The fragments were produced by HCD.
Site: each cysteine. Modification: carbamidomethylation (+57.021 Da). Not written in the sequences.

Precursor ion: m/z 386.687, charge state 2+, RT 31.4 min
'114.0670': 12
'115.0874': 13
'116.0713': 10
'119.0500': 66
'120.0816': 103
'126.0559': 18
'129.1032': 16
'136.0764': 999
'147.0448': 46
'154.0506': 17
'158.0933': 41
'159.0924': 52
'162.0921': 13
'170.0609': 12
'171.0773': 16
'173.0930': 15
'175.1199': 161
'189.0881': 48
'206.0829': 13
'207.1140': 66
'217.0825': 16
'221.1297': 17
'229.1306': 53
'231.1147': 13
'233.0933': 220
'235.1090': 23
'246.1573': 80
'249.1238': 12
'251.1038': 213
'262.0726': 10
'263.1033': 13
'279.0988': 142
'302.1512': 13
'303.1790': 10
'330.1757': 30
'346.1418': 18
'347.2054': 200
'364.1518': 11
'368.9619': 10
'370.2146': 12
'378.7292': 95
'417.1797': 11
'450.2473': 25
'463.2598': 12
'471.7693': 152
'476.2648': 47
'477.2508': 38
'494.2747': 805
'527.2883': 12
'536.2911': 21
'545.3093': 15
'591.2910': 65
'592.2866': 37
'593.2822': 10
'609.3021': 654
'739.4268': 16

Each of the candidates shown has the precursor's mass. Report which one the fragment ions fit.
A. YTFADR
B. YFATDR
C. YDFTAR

C, which is YDFTAR. b and y ions with a match: 2 for A, 2 for B and 6 for C.

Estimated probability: 99%
What each peak is: {"120.0816": "imm F", "136.0764": "imm Y", "158.0933": "y1-NH3", "173.0930": "internal-TA", "175.1199": "y1", "221.1297": "internal-FT-CO", "229.1306": "y2-NH3", "231.1147": "internal-FT-H2O", "235.1090": "internal-DF-CO", "246.1573": "y2", "249.1238": "internal-FT", "251.1038": "a2", "263.1033": "internal-DF", "279.0988": "b2", "330.1757": "y3-NH3", "346.1418": "internal-DFT-H2O", "347.2054": "y3", "364.1518": "internal-DFT", "476.2648": "y4-H2O", "477.2508": "y4-NH3", "494.2747": "y4", "591.2910": "y5-H2O", "609.3021": "y5"}